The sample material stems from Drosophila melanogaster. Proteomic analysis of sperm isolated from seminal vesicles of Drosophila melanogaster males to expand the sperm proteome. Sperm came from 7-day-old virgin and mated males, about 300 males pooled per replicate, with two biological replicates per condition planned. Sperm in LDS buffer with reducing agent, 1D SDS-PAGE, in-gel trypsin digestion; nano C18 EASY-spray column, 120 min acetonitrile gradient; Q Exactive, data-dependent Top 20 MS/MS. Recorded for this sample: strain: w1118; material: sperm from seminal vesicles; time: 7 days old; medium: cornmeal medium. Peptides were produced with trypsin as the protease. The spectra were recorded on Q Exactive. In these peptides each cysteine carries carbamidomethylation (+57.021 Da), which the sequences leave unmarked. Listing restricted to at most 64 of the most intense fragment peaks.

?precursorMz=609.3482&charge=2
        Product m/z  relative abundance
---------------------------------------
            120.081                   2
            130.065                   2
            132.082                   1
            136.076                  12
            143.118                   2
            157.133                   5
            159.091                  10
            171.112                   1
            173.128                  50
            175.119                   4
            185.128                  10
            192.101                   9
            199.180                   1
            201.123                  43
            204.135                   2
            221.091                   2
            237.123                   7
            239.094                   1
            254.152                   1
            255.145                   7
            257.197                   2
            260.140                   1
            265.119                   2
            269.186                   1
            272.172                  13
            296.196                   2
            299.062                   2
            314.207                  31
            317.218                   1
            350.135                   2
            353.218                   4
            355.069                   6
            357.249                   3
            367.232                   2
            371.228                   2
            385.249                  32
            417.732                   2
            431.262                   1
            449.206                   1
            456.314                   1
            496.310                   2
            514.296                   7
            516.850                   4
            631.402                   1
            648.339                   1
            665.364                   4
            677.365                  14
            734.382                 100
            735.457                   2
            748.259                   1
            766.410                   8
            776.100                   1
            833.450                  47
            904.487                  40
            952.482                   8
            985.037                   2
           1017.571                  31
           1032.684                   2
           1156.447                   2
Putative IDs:
1) SILAVGYEIPR (0.99)
Modifications: none | Calculated mass: 1216.6816 Da | Backbone bonds with an ion: 8 of 10 | Observed mass: 1216.682 Da
Ions assigned: 136.076 is imm. Y | 143.118 is internal-AV-CO | 157.133 is internal-LA-CO | 171.112 is internal-AV | 173.128 is a2+ | 175.119 is y1+ | 185.128 is internal-LA | 201.123 is b2+ | 221.091 is internal-GY | 255.145 is y2-NH3+ | 272.172 is y2+ | 296.196 is b3-H2O+ | 314.207 is b3+ | 350.135 is internal-GYE | 357.249 is a4+ | 367.232 is b4-H2O+ | 385.249 is b4+ | 449.206 is internal-VGYE | 514.296 is y4+ | 677.365 is y5+ | 734.382 is y6+ | 904.487 is y8+ | 1017.571 is y9+
Likely also present: YTWTSFNIGK/2 at m/z 608.80, with 204.135 is y2+ | 265.119 is b2+ | 317.218 is y3+ | 431.262 is y4+ | 665.364 is y6+ | 766.410 is y7+ | 952.482 is y8+